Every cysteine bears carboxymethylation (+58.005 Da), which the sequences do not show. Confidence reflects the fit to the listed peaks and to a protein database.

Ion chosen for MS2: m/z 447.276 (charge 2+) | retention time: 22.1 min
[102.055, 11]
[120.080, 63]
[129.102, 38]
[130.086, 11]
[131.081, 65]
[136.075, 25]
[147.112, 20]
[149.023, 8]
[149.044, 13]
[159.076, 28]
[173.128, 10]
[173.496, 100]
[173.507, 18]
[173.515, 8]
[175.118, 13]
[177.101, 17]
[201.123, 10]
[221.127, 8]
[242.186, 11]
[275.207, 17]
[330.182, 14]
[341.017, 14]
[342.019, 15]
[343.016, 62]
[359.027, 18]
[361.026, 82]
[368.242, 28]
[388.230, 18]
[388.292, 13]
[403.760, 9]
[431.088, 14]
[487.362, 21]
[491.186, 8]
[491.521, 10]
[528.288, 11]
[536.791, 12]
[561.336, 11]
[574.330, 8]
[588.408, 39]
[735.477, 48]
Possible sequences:
1) SAFTVIKK - low, 50%
2) SAFTVLKK - low, 50%
Precursor neutral mass: 892.537 Da
Peak identities for the leading candidate: 147.112: y1, 275.207: y2, 388.292: y3, 487.362: y4, 588.408: y5, 735.477: y6, 368.242: y6++, 403.760: y7++, 159.076: b2, 129.102: y1-H2O, 130.086: y1-NH3, 131.081: a2, 120.080: imm. F

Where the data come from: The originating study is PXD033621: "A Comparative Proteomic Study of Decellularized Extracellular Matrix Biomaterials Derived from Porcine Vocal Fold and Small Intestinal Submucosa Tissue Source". Organism of origin: Sus scrofa. Sample conditions: material: vocal fold; treatment: native (not decellularized). Digested with trypsin. The measurements were made on Orbitrap Fusion.